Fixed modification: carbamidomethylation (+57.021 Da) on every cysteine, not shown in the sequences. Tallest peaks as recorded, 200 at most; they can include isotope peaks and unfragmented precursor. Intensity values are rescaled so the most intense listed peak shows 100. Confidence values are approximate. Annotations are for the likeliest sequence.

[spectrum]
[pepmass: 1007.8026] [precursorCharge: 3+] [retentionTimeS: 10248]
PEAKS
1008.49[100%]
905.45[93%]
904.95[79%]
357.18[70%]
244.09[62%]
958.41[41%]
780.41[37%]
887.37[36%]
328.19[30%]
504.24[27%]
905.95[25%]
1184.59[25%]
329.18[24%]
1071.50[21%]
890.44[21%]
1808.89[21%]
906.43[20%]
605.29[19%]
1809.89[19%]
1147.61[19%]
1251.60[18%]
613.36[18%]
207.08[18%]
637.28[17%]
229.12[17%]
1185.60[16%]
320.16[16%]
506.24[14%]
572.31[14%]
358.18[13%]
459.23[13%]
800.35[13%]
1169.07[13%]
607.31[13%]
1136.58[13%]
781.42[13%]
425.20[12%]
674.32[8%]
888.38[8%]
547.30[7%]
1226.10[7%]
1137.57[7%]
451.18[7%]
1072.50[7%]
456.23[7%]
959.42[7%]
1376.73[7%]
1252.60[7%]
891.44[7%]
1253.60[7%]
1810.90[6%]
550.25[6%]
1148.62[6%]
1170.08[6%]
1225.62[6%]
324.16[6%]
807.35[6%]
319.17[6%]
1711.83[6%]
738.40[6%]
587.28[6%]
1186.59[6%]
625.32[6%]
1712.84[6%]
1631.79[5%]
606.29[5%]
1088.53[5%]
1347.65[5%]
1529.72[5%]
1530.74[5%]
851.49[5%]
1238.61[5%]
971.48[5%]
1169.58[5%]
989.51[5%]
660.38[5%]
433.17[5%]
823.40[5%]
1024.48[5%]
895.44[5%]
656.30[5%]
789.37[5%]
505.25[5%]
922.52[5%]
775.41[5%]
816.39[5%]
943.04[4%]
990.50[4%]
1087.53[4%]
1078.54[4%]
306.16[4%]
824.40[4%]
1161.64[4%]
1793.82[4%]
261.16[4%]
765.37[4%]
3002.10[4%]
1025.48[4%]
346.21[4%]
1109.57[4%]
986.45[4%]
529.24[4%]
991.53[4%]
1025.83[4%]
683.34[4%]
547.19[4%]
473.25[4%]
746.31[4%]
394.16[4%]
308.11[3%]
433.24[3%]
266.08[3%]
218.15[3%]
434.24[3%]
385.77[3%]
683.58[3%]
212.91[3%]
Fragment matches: 218.15 y_2 | 346.21 y_3 | 506.24 y_4 | 637.28 y_5 | 800.35 y_6 | 887.37 y_7 | 958.41 y_8 | 1071.50 y_9 | 1184.59 y_10 | 1711.83 y_15 | 1808.89 y_16 | 904.95 y_16++ | 244.09 b_2 | 357.18 b_3 | 504.24 b_4 | 605.29 b_5 | 807.35 b_7 | 906.43 b_8 | 587.28 b_5-H2O | 674.32 b_6-H2O | 329.18 a_3 | 261.16 int IF | 308.11 int FC | 324.16 int PPE | 425.20 int PPET | 433.24 int AIFT | 451.18 int FTSD | 625.32 int PPETTV | 358.18 b_3 isotope | 505.25 b_4 isotope | 606.29 b_5 isotope | 888.38 y_7 isotope | 905.45 y_16++ isotope | 905.95 y_16++ 2nd isotope | 1072.50 y_9 isotope | 1185.60 y_10 isotope | 1712.84 y_15 isotope | 1809.89 y_16 isotope | 1810.90 y_16 2nd isotope
Proposed sequence: (carb)-EAIFTSDVFCPPETTVLLASYMCQAK
Estimated probability: 0.90
Alternative assignments: -
Modifications: carbamylation on the N-terminus
Elemental formula: C133H205N31O43S3
Precursor mass error: -3.6 ppm
Bond coverage: 17 of 25
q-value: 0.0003
Protein's organism: Nematostella vectensis
Neutral mass: 3020.386 Da
Order not fixed by the main ion series: E1-A2, S6-D7, F9-C10, P12-V16, A25-K26

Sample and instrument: The origin of the sample is Nematostella vectensis. The peptides result from digestion with trypsin. The fragmentation method was HCD, and the measurements were made on Q Exactive.